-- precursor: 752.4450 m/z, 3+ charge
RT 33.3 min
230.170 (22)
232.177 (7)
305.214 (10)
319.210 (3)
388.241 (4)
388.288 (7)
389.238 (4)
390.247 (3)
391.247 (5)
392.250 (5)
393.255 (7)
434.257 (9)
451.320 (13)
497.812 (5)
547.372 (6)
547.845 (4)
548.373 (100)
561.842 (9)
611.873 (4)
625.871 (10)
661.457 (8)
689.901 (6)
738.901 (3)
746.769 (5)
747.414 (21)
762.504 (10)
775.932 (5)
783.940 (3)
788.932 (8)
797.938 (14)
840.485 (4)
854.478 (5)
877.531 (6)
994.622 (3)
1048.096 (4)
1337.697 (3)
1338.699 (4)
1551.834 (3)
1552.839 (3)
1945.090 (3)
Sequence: (+304.21)-EK(+304.21)QQQQDTLPK(+304.21)
Certainty: 0.99
Modified residues: a TMTpro tag on the N-terminus, a TMTpro tag on K2 and a TMTpro tag on K11 | Formula: C80[13C]21H170N20[15N]6O30 | Mass error: +1.3 ppm | Share of listed intensity explained: 69% | Bond coverage: 9 of 10 | Neutral mass: 2254.313 Da | Order taken from the database: K2-Q3
Peak labels: 305.214 (intact tag), 434.257 (b1), 451.320 (y1), 497.812 (b3^2+), 548.373 (y2), 561.842 (b4^2+), 625.871 (b5^2+), 661.457 (y3), 689.901 (b6^2+), 738.901 (b7-NH3^2+), 746.769 (precursor-NH3^3+), 747.414 (b7^2+), 762.504 (y4), 788.932 (b8-H2O^2+), 797.938 (b8^2+), 854.478 (b9^2+), 877.531 (y5), 994.622 (b3)

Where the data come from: The sample was obtained from Arabidopsis thaliana. Recorded for this sample: material: seedlings; medium: MS solid medium. Proteolysis: trypsin. Precursors were fragmented using HCD; instrument: Q Exactive HF.